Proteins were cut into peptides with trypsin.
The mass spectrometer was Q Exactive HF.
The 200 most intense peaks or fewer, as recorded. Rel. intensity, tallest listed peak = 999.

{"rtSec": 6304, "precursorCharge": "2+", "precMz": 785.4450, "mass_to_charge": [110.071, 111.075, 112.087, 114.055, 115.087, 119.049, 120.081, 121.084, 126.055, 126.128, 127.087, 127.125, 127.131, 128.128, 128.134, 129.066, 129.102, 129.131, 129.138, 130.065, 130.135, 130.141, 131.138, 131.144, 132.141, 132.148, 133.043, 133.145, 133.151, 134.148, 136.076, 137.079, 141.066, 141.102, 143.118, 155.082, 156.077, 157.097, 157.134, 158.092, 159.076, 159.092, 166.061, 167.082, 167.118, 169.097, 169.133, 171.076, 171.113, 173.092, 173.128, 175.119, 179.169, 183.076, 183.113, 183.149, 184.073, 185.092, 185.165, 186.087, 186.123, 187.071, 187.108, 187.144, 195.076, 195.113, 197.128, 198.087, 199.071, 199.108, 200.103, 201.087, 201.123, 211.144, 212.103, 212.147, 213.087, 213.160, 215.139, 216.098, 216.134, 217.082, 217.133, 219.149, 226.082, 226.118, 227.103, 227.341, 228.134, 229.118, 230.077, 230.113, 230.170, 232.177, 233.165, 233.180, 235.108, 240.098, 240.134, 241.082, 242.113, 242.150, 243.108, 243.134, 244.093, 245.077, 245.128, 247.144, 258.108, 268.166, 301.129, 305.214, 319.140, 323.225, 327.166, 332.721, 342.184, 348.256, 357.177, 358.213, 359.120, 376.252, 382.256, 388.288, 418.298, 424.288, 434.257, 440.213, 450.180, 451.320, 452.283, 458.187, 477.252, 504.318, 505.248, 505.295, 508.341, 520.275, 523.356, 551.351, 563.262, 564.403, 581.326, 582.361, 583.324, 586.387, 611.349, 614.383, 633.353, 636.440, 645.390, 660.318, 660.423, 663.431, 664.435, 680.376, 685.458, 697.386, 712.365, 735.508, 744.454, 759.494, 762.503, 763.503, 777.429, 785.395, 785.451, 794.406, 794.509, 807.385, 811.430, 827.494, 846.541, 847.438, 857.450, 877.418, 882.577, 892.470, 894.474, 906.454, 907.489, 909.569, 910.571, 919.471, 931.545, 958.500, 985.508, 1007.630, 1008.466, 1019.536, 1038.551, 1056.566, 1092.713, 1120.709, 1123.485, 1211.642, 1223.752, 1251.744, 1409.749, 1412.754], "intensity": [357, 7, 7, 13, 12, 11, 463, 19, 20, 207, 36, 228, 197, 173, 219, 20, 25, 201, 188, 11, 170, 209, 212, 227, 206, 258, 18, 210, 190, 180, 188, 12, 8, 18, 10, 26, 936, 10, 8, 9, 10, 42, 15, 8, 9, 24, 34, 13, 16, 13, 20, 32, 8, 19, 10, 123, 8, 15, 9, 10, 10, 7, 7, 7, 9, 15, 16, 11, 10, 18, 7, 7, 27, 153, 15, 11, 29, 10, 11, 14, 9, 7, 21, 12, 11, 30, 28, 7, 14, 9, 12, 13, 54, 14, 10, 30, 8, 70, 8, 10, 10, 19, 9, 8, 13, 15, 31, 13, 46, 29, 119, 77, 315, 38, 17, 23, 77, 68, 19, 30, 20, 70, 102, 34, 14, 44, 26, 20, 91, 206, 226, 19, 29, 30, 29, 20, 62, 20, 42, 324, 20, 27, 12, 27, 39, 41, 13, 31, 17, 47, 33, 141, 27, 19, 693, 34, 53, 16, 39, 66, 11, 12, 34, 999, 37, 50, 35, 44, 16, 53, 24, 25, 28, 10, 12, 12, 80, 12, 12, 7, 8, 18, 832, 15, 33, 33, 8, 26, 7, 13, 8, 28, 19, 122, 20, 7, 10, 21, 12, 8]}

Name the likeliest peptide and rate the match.
[TMTpro]-FVLVFPLMYH
Estimated confidence: 99%

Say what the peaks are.
110.071,immonium H
111.075,immonium H 13C
120.081,immonium F
121.084,immonium F 13C
126.128,reporter
127.125,reporter
127.131,reporter
128.128,reporter
128.134,reporter
129.131,reporter
129.138,reporter
130.135,reporter
130.141,reporter
131.138,reporter
131.144,reporter
132.141,reporter
132.148,reporter
133.145,reporter
133.151,reporter
134.148,reporter
136.076,immonium Y
137.079,immonium Y 13C
156.077,y1
183.149,int(PL-CO)
185.165,int(VL-CO)
211.144,int(PL)
212.147,int(PL) 13C
213.160,int(VL)
217.133,int(FP-CO)
219.149,int(VF-CO)
245.128,int(FP)
247.144,int(VF)
301.129,y2-H2O
305.214,intact tag
319.140,y2
342.184,int(PLM)
358.213,int(FPL)
424.288,a1
450.180,y3
452.283,b1
505.248,int(PLMY)
523.356,a2
551.351,b2
563.262,y4
636.440,a3
660.318,y5
664.435,b3
735.508,a4
763.503,b4
807.385,y6
882.577,a5
906.454,y7
910.571,b5
1007.630,b6
1019.536,y8
1092.713,a7
1120.709,b7
1223.752,a8
1251.744,b8

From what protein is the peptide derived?
Succinate dehydrogenase cytochrome b560 subunit, mitochondrial (Sdhc, F7FI92), residues 118 to 127.